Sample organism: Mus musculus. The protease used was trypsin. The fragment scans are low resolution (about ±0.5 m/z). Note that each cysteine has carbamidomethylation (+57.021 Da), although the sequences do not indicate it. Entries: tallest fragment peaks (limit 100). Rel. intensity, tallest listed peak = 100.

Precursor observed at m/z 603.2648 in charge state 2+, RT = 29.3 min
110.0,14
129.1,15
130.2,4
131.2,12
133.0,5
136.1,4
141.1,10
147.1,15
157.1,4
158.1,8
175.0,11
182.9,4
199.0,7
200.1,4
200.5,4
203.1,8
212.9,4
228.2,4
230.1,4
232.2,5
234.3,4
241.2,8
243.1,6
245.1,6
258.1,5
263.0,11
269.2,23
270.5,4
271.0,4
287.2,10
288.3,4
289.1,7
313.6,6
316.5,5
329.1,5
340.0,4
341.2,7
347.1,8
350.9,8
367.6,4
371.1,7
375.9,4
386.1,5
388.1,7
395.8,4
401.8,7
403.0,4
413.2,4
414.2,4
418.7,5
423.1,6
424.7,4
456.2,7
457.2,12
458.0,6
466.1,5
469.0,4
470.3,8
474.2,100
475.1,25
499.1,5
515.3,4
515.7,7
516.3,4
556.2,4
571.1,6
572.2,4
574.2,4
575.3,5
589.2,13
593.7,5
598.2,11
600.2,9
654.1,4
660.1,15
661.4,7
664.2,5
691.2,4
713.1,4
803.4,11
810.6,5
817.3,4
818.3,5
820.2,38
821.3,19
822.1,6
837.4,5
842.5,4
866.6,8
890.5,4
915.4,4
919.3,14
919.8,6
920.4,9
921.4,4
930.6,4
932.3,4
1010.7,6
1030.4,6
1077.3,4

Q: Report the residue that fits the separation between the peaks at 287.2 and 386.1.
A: They sit 98.9 apart, and that matches valine (V) (residue mass 99.1).

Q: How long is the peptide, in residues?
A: 11 residues long.

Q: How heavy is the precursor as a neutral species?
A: Neutral mass = 2 × (m/z − 1.00728) = 1204.515 Da.

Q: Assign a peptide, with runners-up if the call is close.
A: GTQVCADPSDR [0.99]

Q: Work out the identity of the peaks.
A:
474.2  y4
820.2  y7
475.1  y4 M+1
269.2  b3-H2O
821.3  y7 M+1
919.3  y8
589.2  y5
131.2  a2
457.2  y4-NH3
175.0  y1
287.2  b3
141.1  b2-H2O
600.2  b6-NH3
158.1  y1-NH3
456.2  y4-H2O
1030.4  y9-NH3
386.1  b4
157.1  y1-H2O

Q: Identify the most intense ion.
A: Peak m/z 474.2 -> y4: the last 4 residues (PSDR), charge 1+.

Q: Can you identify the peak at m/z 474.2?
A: The m/z 474.2 peak is y4, meaning the last 4 residues (PSDR), charge 1+.

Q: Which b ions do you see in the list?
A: b3 and b4.

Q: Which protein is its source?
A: C-C motif chemokine 6 (Ccl6, P27784), residues 85 to 95.